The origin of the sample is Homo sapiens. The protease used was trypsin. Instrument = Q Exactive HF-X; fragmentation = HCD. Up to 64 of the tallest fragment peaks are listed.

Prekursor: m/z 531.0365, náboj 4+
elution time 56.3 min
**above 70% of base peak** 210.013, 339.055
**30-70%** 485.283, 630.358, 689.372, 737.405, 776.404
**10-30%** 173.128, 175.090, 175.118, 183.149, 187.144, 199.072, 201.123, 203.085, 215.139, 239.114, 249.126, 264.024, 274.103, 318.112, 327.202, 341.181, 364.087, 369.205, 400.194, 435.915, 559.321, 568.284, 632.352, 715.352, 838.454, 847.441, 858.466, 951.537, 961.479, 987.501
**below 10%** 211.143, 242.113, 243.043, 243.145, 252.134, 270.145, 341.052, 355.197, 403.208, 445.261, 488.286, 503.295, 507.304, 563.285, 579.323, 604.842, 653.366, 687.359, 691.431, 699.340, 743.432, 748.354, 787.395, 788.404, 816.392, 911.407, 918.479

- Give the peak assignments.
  {"175.12": "y1", "503.30": "y5", "737.41": "y7", "369.21": "y7++", "838.45": "y8", "951.54": "y9", "604.84": "y12++", "653.37": "y13++", "435.92": "y13+++", "400.19": "b3", "249.13": "b4++", "568.28": "b5", "715.35": "b6", "816.39": "b7", "485.28": "y5-H2O", "243.15": "y5-H2O++", "687.36": "a6", "788.40": "a7", "242.11": "internal PSG", "355.20": "internal PSGI"}

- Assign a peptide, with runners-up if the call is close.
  {"RDQPAFTPSGILTPHALGSR": "99%"}

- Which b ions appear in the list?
  b3, b4, b5, b6 and b7.

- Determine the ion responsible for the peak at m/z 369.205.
  The peak at m/z 369.205 comes from y7++, that is, the last 7 residues (PHALGSR), charge 2+.

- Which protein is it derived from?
  5'-3' exoribonuclease 2 (XRN2, Q9H0D6), residues 427 to 446.

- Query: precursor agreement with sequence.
  With a calculated m/z of 531.0354, the error comes to +2.0 ppm.